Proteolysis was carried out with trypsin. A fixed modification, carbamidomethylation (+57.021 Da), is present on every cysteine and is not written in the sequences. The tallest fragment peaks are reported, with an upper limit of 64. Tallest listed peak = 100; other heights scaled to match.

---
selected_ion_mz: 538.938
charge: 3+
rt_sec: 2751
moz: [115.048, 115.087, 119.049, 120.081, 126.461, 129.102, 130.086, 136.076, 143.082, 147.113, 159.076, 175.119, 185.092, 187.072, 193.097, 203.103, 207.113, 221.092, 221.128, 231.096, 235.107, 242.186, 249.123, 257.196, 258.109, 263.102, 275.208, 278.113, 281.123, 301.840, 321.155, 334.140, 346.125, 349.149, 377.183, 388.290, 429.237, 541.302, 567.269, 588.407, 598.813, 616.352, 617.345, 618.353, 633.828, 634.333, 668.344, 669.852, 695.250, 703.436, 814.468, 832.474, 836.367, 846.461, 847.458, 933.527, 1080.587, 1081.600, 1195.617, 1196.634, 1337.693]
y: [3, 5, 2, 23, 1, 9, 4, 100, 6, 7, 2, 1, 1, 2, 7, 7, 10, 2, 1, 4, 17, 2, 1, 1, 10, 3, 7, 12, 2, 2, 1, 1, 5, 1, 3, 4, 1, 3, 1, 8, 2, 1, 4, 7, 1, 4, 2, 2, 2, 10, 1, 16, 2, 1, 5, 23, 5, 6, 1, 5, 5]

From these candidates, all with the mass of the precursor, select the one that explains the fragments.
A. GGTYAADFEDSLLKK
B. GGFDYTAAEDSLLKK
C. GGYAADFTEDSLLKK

Best fit: C
The b and y ion matches total 6 for A, 6 for B and 13 for C.

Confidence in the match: very high
Fragment annotation: 115.087 [int. AA-CO]; 120.081 [imm(F)]; 129.102 [y1-H2O+]; 130.086 [y1-NH3+]; 136.076 [imm(Y)]; 143.082 [int. AA]; 147.113 [y1+]; 159.076 [int. AD-CO]; 187.072 [int. AD]; 193.097 [int. GY-CO]; 203.103 [int. TE-CO]; 207.113 [int. YA-CO]; 221.092 [int. GY]; 221.128 [int. FT-CO]; 231.096 [int. TE]; 235.107 [int. YA]; 242.186 [int. LK]; 249.123 [int. FT]; 257.196 [y2-H2O+]; 258.109 [int. AAD]; 263.102 [int. DF]; 275.208 [y2+]; 278.113 [b3+]; 321.155 [a4+]; 334.140 [int. ADF]; 346.125 [int. TED]; 349.149 [b4+]; 388.290 [y3+]; 429.237 [int. DSLL]; 588.407 [y5+]; 633.828 [y11++]; 703.436 [y6+]; 814.468 [y7-H2O+]; 832.474 [y7+]; 933.527 [y8+]; 1080.587 [y9+]; 1195.617 [y10+]; 1337.693 [y12+]